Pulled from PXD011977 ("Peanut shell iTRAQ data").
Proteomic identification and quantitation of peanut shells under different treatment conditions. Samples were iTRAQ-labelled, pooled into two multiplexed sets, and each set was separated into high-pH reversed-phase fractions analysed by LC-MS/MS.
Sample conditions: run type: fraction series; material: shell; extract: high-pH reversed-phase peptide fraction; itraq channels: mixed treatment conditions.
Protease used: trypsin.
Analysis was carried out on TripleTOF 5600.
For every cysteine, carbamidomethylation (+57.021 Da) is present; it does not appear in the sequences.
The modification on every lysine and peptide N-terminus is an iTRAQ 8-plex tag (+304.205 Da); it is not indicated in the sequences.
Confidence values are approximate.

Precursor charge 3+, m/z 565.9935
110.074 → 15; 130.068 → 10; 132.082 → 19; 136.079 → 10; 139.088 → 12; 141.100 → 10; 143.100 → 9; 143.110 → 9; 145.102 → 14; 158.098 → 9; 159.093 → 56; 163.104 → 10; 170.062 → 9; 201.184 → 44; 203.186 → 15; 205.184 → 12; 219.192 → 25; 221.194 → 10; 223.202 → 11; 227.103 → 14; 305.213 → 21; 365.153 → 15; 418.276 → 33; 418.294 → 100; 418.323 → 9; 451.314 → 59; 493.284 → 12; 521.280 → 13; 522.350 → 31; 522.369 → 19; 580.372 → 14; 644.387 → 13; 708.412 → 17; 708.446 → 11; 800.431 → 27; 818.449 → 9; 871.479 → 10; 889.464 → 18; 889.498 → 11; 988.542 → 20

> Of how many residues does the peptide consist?
Its length is 10 residues.

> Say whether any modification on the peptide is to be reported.
No modifications to list.

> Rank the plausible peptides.
* LPESSAVWAK (high, 99%)

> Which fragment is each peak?
451.31 y1, 522.35 y2, 418.29 b1, 644.39 b3, 818.45 b5, 889.50 b6, 988.54 b7, 800.43 b5-H2O, 871.48 b6-H2O, 227.10 int(PE), 159.09 imm W

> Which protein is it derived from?
HpcH/HpaI aldolase/citrate lyase domain-containing protein (Ahy_B04g069020, A0A444ZBE2), residues 79 to 88; number of other genes with the same peptide: 1.